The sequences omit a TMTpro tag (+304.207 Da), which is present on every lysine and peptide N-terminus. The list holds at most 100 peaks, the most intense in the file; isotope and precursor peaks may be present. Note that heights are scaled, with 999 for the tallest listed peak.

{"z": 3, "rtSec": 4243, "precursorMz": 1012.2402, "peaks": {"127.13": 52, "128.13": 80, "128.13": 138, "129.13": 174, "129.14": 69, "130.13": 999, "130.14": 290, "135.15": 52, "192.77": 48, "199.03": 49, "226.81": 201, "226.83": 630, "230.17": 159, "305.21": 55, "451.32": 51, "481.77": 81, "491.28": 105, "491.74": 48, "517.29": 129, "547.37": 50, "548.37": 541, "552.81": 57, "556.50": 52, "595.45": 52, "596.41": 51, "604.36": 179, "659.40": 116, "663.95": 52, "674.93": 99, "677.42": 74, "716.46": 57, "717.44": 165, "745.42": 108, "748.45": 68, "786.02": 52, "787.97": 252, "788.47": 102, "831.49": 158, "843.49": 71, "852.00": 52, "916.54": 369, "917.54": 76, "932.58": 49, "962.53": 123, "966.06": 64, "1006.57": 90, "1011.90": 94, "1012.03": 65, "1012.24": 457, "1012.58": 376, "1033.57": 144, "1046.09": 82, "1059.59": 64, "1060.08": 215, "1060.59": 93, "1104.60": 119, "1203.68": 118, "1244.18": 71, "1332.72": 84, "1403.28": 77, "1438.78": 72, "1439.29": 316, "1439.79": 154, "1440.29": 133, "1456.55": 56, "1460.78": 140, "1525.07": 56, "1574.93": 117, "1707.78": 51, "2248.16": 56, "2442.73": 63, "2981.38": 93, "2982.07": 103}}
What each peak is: 127.13 -> tag reporter, 128.13 -> tag reporter, 128.13 -> tag reporter, 129.13 -> tag reporter, 129.14 -> tag reporter, 130.13 -> tag reporter, 130.14 -> tag reporter, 135.15 -> tag reporter, 305.21 -> tag ion, 451.32 -> y1, 491.28 -> b2, 548.37 -> y2, 604.36 -> b3, 659.40 -> y3-H2O, 674.93 -> y7++, 677.42 -> y3, 717.44 -> b4, 748.45 -> y4, 787.97 -> y9++, 788.47 -> y9++ 13C, 831.49 -> b6, 843.49 -> y10-NH3++, 852.00 -> y10++, 916.54 -> y6, 917.54 -> y6 13C, 962.53 -> b7, 966.06 -> y12++, 1006.57 -> precursor-NH3+++, 1012.24 -> precursor+++, 1012.58 -> precursor+++ 13C, 1033.57 -> b8, 1060.08 -> b15++, 1060.59 -> b15++ 13C, 1104.60 -> b9, 1203.68 -> b10, 1244.18 -> b19++, 1332.72 -> b11, 1460.78 -> b12, 1574.93 -> y9
Rank 1: GEILGGMAAVEQPEKPAAQ[Deamidated]PK
Certainty: almost certain
Other contenders: nothing close
Mods: deamidation on Q19 | Elemental formula: C116[13C]21H227N27[15N]6O40S | Precursor mass error: -0.1 ppm | Intensity explained: 66% | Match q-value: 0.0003

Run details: Proteolysis: trypsin. Mass spectrometer used: Orbitrap Fusion Lumos.